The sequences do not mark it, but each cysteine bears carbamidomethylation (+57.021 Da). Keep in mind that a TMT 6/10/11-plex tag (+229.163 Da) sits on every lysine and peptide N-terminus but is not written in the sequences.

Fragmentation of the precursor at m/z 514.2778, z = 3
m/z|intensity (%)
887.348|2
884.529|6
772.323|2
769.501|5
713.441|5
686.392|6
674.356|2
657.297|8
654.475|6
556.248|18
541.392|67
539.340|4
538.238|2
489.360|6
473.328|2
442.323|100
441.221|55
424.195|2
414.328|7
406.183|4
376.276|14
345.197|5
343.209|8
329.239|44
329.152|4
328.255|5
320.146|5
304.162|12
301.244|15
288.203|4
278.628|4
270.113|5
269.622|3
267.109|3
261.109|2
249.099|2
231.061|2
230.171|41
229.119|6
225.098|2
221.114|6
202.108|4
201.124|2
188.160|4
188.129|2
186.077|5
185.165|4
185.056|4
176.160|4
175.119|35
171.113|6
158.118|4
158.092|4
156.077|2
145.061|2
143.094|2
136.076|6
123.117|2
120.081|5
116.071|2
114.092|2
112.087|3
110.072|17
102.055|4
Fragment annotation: Imm-E at 102.055 | Imm-H at 110.072 | Imm-R-NH3 at 112.087 | y_1-NH3 at 158.092 | y_1 at 175.119 | int LD-CO at 201.124 | y_3^2 at 221.114 | int LD at 229.119 | intact tag at 230.171 | int DD at 231.061 | int HE-H2O at 249.099 | int HE at 267.109 | y_4-H2O^2 at 269.622 | y_4-NH3^2 at 270.113 | y_4^2 at 278.628 | a_1 at 301.244 | y_2 at 304.162 | y_5-H2O^2 at 320.146 | y_5^2 at 329.152 | b_1 at 329.239 | a_2 at 414.328 | y_3-NH3 at 424.195 | y_3 at 441.221 | b_2 at 442.323 | y_4-H2O at 538.238 | b_3 at 541.392 | y_4 at 556.248 | b_4 at 654.475 | y_5 at 657.297 | b_5 at 769.501 | y_6 at 772.323 | b_6 at 884.529 | y_7 at 887.348
Candidates, best first: {"VLVLDDTN[+0.9840]HER": "near certain"}
Modifications: deamidation on N8 | Monoisotopic mass: 1539.8096 Da | Error: +1.3 ppm | Backbone bonds with an ion: 10 of 10 | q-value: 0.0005 | Source protein: 2',3'-cyclic-nucleotide 3'-phosphodiesterase (Cnp, P16330) | Position in protein: 117-127 | Taxon: Mus musculus | Measured neutral mass: 1539.812 Da

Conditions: Biological source: Mus musculus. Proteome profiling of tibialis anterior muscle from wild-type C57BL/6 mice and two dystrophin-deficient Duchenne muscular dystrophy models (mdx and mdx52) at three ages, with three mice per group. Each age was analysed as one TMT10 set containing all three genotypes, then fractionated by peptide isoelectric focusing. Experimental condition: strain: C57BL/6 background; material: tibialis anterior muscle; health: mixed: healthy and Duchenne muscular dystrophy models; multiplexed genotypes: wild type, mdx, mdx52 (3 mice each); fraction: IEF fraction 22. Enzymatic digestion was performed using trypsin. Instrument = Q Exactive; fragmentation = HCD.